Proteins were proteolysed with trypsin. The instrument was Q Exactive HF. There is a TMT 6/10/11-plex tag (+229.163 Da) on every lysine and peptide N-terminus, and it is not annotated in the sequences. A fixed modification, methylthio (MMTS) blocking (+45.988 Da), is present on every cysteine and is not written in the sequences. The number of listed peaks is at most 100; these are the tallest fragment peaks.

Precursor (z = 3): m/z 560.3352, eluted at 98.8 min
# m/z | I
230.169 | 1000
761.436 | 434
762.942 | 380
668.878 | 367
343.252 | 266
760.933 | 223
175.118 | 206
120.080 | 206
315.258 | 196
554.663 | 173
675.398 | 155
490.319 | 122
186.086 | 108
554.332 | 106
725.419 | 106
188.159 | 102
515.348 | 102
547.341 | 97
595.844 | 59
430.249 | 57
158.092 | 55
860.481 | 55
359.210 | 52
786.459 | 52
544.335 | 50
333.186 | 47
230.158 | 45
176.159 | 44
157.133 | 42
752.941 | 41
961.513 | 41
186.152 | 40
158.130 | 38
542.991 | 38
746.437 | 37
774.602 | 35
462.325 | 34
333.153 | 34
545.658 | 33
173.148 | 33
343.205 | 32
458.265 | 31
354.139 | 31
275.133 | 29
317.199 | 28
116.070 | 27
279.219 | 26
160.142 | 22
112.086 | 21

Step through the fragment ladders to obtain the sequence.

The precursor appears at m/z 560.3352 with charge 3+; its neutral mass is 1677.984 Da.

The b series goes from the N-terminus, and its starting value is a proton (1.007):
b1 343.252: +342.245 = L/I with the terminal +229.16
b2 490.319: +147.067 = F
b3 547.341: +57.022 = G
b4 675.398: +128.057 = Q
b5 746.437: +71.039 = A
b6 860.481: +114.044 = N
b7 961.513: +101.032 = T
The last b ion falls 699.47 short of MH+ minus water, which corresponds to residues not identified by this step

Partial sequence: LFGQANT[699.47 Da]. Mass does not tell L from I, so L stands for either.

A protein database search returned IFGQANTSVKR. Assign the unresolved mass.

699.47 = SVK(tmt)R (calculated 699.459)
Whole peptide: calculated 1677.993 Da, measured 1677.984.

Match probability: 0.99
Interpreted peaks: tag ion (230.169), y10 2+ (668.878), b1 (343.252), y1 (175.118), immonium F (120.080), a1 (315.258), prec-NH3 3+ (554.663), b4 (675.398), b2 (490.319), int(GQ) (186.086), prec-H2O 3+ (554.332), y2-NH3 (515.348), b3 (547.341), y1-NH3 (158.092), b6 (860.481), b10 2+ (752.941), b7 (961.513), b5 (746.437), a2 (462.325), int(FGQ) (333.153), immonium R-NH3 (112.086)